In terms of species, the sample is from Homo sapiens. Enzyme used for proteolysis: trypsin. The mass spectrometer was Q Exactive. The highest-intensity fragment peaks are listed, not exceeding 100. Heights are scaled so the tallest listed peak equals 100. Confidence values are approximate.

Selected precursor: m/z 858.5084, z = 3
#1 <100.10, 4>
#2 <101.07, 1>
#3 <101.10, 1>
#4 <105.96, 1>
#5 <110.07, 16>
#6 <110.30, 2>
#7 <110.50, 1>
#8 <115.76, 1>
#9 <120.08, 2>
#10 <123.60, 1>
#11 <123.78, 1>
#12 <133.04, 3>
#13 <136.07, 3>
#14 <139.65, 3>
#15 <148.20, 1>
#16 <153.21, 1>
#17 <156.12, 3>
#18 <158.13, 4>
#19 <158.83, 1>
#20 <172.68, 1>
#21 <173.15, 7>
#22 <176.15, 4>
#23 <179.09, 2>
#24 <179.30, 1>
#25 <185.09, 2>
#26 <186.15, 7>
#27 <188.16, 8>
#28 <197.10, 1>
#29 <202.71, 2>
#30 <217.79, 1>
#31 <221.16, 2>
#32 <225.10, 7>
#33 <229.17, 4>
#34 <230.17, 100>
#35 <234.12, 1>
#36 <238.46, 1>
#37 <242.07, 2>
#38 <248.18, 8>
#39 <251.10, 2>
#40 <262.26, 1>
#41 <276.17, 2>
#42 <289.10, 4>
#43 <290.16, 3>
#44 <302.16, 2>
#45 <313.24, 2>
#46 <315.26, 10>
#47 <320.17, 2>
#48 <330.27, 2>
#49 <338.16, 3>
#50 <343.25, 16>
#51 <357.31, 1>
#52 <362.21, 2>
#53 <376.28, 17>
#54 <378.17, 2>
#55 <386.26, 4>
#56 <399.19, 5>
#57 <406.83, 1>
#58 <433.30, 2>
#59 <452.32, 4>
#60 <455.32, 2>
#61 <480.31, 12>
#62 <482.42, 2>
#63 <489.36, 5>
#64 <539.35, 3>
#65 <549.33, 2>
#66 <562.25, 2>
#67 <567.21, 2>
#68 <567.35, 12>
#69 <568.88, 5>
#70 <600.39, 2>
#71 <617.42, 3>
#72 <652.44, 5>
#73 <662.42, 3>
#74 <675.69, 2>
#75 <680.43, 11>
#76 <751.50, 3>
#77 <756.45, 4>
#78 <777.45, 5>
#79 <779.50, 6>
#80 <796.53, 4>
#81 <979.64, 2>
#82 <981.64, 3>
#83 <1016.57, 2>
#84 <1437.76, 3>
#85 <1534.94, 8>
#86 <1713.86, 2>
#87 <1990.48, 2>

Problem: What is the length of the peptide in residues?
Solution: It contains 16 residues.

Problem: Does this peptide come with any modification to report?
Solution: Yes, it bears a TMT 6/10/11-plex tag on the N-terminus, a TMT 6/10/11-plex tag on K6, carbamidomethylation on C13 and a TMT 6/10/11-plex tag on K16.

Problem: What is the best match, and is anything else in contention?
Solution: (tmt)-LHSLVK(tmt)PSVDYVC(cam)QLK(tmt)
Estimated confidence: very high, 99%

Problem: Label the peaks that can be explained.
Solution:
  110.07 immonium H
  230.17 tag ion
  315.26 a1
  343.25 b1
  376.28 y1
  378.17 int VDY
  399.19 int PSVD
  452.32 a2
  480.31 b2
  489.36 y2
  539.35 a3
  549.33 b3-H2O
  562.25 int PSVDY
  567.35 b3
  568.88 b6 2+
  600.39 y3-NH3
  617.42 y3
  652.44 a4
  662.42 b4-H2O
  680.43 b4
  751.50 a5
  777.45 y4
  779.50 b5
  1437.76 y10
  1534.94 b10

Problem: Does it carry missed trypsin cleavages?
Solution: None.

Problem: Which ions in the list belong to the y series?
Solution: y1, y2, y3, y4 and y10.